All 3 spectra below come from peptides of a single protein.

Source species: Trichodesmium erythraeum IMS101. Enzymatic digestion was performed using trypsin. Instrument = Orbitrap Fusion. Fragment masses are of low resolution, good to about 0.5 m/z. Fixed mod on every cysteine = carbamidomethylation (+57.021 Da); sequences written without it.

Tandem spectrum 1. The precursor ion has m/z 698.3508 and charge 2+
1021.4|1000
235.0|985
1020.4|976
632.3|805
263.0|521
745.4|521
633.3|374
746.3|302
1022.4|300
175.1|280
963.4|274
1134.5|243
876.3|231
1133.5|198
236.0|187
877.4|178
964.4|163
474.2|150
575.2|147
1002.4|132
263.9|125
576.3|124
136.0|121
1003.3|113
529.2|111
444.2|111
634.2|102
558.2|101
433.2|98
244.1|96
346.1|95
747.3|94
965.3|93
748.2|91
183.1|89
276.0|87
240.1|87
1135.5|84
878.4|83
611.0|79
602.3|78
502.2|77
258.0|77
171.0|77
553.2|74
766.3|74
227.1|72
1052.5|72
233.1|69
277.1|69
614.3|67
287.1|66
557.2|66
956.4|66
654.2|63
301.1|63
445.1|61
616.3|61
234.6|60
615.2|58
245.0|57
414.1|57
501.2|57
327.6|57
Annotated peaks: 175.1 = y(1) +R, 474.2 = y(4) +GIE, 575.2 = y(5) +T, 632.3 = y(6) +G, 745.4 = y(7) +L, 876.3 = y(8) +M, 963.4 = y(9) +S, 1020.4 = y(10) +G, 1133.5 = y(11) +L, 263.0 = b(2) +DF, 433.2 = b(4) +LG, 287.1 = y(2)-NH3, 557.2 = y(5)-H2O, 614.3 = y(6)-H2O, 1002.4 = y(10)-H2O, 502.2 = b(5)-H2O, 235.0 = a(2), 558.2 = y(5)-NH3 or y(11)-H2O++, 633.3 = y(6) 13C, 746.3 = y(7) 13C, 964.4 = y(9) 13C
Best hit: DFLGSMLGTGIER
Certainty: near certain, 99%

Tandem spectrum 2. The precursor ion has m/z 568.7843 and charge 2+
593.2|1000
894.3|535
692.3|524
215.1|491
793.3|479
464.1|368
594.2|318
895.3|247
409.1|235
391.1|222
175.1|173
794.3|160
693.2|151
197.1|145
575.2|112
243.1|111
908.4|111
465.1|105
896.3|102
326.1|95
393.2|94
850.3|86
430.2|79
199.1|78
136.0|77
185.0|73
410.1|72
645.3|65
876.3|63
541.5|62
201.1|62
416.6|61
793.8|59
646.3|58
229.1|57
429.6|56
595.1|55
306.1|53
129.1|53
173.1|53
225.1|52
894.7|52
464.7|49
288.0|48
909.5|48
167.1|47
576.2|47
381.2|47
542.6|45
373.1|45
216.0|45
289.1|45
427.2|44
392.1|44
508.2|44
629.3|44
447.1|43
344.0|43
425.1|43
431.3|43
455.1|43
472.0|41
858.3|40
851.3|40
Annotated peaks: 175.1 = y(1) +R, 306.1 = y(2) +M, 393.2 = y(3) +S, 464.1 = y(4) +A, 593.2 = y(5) +E, 692.3 = y(6) +V, 793.3 = y(7) +T, 894.3 = y(8) +T, 243.1 = b(2) +EL, 344.0 = b(3) +T, 575.2 = y(5)-H2O, 876.3 = y(8)-H2O, 225.1 = b(2)-H2O, 326.1 = b(3)-H2O, 427.2 = b(4)-H2O, 215.1 = a(2), 645.3 = a(6), 594.2 = y(5) 13C, 693.2 = y(6) 13C
Best hit: ELTTVEASMR
Certainty: near certain, 99%

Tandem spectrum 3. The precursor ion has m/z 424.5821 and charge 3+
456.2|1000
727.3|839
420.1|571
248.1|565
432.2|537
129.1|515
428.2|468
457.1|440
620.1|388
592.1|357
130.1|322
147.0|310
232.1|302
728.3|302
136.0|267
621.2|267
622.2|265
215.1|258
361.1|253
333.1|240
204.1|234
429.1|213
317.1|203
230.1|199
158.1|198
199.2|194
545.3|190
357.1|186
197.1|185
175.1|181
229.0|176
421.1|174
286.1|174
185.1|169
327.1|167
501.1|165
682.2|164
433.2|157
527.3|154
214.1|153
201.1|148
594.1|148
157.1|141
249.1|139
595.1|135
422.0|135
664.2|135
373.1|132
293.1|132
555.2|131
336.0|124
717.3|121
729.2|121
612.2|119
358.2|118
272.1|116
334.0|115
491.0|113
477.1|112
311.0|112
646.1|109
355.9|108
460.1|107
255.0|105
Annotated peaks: 147.0 = y(1) +K, 248.1 = y(2) +T, 361.1 = y(3) +I, 432.2 = y(4) +A, 545.3 = y(5) +I, 717.3 = y(7) +GD, 214.1 = b(2) +GR, 327.1 = b(3) +L, 555.2 = b(5) +EV, 612.2 = b(6) +G, 727.3 = b(7) +D, 129.1 = y(1)-H2O, 230.1 = y(2)-H2O, 456.2 = b(4) or b(9)++, 527.3 = y(5)-H2O or a(5), 433.2 = y(4) 13C, 728.3 = b(7) 13C
Best hit: GRLEVGDIAITK
Certainty: near certain, 99%

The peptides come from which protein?
RNA-binding S4 (Tery_4198, Q10X22).

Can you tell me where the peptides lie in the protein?
DFLGSMLGTGIER (107-119), ELTTVEASMR (176-185), GRLEVGDIAITK (236-247).

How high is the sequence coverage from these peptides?
The protein has 259 residues and they cover 35 of them (14%).